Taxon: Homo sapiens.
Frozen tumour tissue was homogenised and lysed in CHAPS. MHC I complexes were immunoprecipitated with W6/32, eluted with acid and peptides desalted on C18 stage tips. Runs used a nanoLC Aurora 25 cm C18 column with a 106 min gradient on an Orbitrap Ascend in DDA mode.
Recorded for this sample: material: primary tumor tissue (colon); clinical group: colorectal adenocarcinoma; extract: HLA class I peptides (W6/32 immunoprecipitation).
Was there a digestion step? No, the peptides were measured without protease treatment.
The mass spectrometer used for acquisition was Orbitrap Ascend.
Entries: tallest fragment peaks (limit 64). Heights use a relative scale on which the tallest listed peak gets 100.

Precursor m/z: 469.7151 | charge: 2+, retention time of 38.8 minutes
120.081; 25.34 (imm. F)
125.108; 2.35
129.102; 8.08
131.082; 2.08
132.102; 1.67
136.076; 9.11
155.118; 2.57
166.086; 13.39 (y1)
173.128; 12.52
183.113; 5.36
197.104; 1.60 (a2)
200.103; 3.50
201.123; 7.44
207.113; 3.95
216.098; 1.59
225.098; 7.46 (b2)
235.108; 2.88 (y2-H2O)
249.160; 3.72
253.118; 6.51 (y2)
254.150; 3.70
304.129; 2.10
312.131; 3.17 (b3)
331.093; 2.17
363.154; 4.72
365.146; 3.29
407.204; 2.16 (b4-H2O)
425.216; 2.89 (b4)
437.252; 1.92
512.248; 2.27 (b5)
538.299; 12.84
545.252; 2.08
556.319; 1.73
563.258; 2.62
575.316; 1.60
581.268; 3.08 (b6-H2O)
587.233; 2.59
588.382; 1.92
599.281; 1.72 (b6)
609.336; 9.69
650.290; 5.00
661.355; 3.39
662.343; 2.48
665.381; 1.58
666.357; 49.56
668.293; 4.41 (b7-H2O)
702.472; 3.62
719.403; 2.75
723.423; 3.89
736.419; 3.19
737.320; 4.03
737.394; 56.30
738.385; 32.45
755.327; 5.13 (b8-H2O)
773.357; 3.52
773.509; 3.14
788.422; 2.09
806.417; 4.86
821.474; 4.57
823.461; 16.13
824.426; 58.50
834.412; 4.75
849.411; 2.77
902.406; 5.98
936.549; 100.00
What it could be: {"SHSISSSSF": "90%"}
Mods: none | Calculated mass: 937.4141 Da | Precursor mass error: +1.6 ppm | Matched intensity: 14% | From protein: Reticulon-3 (RTN3, O95197) | Observed mass: 937.416 Da | Residues whose order the peaks leave open: S1-H2
Likely co-fragmented peptide: LSAGATRVY, charge 2, m/z 469.26; its peaks: b2 201.12, y3 437.25, y4 538.30, y5 609.34, y6 666.36, y7 737.39, y8 824.43